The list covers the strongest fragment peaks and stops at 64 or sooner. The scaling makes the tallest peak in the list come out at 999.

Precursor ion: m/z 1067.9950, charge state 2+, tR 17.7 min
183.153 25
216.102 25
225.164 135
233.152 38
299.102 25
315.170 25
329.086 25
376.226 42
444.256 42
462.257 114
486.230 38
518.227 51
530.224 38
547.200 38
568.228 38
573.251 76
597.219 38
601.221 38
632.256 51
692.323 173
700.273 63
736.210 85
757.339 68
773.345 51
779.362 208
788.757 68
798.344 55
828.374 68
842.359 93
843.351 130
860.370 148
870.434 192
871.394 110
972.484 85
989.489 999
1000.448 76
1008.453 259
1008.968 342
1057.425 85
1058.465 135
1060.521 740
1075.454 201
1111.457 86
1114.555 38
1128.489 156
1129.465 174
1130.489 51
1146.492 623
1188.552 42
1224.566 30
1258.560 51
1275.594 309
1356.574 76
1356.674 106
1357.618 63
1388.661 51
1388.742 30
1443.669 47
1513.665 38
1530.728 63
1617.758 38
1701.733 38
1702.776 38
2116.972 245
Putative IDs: {"SSQNTNDLSQAPLSSGNSNLT": 0.90}
PTMs: none | Explained intensity: 55% | Bonds covered: 9 of 20 | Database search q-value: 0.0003 | Observed mass: 2133.975 Da
Peak assignments:
| m/z | ion |
|---|---|
| 233.152 | y2 |
| 692.323 | y7 |
| 779.362 | y8 |
| 989.489 | y10 |
| 1060.521 | y11 |
| 1275.594 | y13 |
| 1617.758 | y16 |
| 518.227 | b5 |
| 632.256 | b6 |
| 860.370 | b8 |
| 1075.454 | b10 |
| 1146.492 | b11 |
| 1443.669 | b14 |
| 1530.728 | b15 |
| 842.359 | b8-H2O |
| 843.351 | b8-NH3 |
| 1128.489 | b11-H2O |
| 1129.465 | b11-NH3 |
| 1513.665 | b15-NH3 |

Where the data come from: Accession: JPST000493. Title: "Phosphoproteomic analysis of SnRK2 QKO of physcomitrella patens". The sample: organism: Physcomitrella patens. Cleavage enzyme: trypsin. Data were collected on TripleTOF 5600.